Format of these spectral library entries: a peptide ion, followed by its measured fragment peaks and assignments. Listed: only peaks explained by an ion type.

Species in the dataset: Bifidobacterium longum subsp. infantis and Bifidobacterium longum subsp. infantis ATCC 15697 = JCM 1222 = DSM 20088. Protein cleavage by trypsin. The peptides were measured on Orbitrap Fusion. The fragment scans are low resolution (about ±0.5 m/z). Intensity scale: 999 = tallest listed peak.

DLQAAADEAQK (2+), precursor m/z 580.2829
[1014.53] 169 [b10 M+1]
[1013.49] 342 [b10]
[931.50] 117 [y9]
[885.47] 126 [b9]
[814.38] 95 [b8]
[804.45] 292 [y8 M+1]
[803.47] 845 [y8]
[797.40] 111 [b8-17]
[733.39] 266 [y7 M+1]
[732.43] 690 [y7]
[685.38] 88 [b7]
[662.36] 338 [y6 M+1]
[661.40] 999 [y6]
[591.33] 135 [y5 M+1]
[590.35] 546 [y5]
[570.36] 331 [b6]
[500.30] 124 [b5 M+1]
[499.31] 586 [b5]
[481.27] 53 [b5-18]
[475.33] 122 [y4]
[466.28] 539 [y9^2]
[457.26] 150 [y4-18 or y9-18^2]
[429.27] 82 [b4 M+1]
[428.27] 384 [b4]
[357.23] 246 [b3]
[346.22] 93 [y3]
[229.20] 80 [b2]
[201.15] 96 [a2]
Confidence: firm

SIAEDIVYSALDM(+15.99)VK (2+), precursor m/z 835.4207
[1524.74] 130 [b14 M+1]
[1523.76] 145 [b14]
[1277.69] 68 [b12]
[1269.72] 115 [y11]
[1163.64] 99 [b11 M+1]
[1162.68] 177 [b11]
[1154.71] 120 [y10]
[1144.68] 129 [b11-18]
[1049.63] 78 [b10]
[1042.61] 260 [y9 M+1]
[1041.63] 666 [y9]
[1031.58] 120 [b10-18]
[978.55] 95 [b9]
[960.55] 89 [b9-18]
[943.54] 372 [y8 M+1]
[942.59] 999 [y8]
[924.57] 64 [y8-18]
[892.51] 63 [b8 M+1]
[891.55] 145 [b8]
[873.52] 158 [b8-18]
[780.52] 205 [y7 M+1]
[779.53] 716 [y7]
[728.49] 165 [b7]
[711.51] 90 [b7-18 M+1]
[710.51] 360 [b7-18]
[693.47] 93 [y6 M+1]
[692.53] 346 [y6]
[629.46] 143 [b6]
[622.44] 80 [y5 M+1]
[621.47] 268 [y5]
[611.41] 289 [b6-18]
[508.37] 392 [y4]
[498.34] 151 [b5-18]
[393.33] 78 [y3]
Confidence: firm